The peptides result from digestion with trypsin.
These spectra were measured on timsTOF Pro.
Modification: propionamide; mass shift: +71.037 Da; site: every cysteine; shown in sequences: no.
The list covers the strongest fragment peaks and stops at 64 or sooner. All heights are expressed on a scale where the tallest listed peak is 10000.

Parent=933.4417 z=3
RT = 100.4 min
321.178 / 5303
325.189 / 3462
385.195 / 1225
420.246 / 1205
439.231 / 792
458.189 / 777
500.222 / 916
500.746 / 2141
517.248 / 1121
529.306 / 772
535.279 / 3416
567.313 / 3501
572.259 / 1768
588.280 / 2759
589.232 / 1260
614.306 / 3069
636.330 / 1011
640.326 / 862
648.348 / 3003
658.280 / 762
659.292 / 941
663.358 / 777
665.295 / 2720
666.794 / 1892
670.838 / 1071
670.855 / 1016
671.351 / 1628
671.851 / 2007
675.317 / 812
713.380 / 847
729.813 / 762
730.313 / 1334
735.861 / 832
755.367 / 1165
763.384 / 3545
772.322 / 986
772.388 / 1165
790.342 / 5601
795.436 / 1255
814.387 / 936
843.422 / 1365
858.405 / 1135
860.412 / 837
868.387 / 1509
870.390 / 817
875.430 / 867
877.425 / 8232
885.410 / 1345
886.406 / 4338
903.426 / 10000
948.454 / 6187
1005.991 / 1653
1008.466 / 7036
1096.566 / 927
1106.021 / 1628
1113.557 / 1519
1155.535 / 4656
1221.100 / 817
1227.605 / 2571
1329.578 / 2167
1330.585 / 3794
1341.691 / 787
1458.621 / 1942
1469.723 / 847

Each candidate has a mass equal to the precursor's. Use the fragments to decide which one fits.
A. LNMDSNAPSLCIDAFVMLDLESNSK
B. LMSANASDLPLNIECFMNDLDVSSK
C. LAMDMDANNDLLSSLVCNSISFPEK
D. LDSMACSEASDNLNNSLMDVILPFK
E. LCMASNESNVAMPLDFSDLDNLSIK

Candidate B, LMSANASDLPLNIECFMNDLDVSSK.

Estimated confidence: 99%
Peak identities:
903.426,b9
877.425,y8
1008.466,y9
948.454,y16^2
790.342,b8
321.178,y3
1155.535,y10
886.406,b9-NH3
763.384,y7
567.313,internal-PLNIE
325.189,internal-PLN
535.279,y5
648.348,y6
588.280,b6
665.295,y11^2
1227.605,b12
1329.578,y11
1458.621,y12
1106.021,y19^2
1113.557,b11
885.410,b9-H2O
730.313,y12^2 iso1
385.195,b4-H2O
420.246,y4
517.248,b5
772.322,b8-H2O
500.222,b5-NH3
875.430,a9
1469.723,b14
860.412,y8-NH3
675.317,b7
458.189,internal-NDLD
658.280,b7-NH3
729.813,y12^2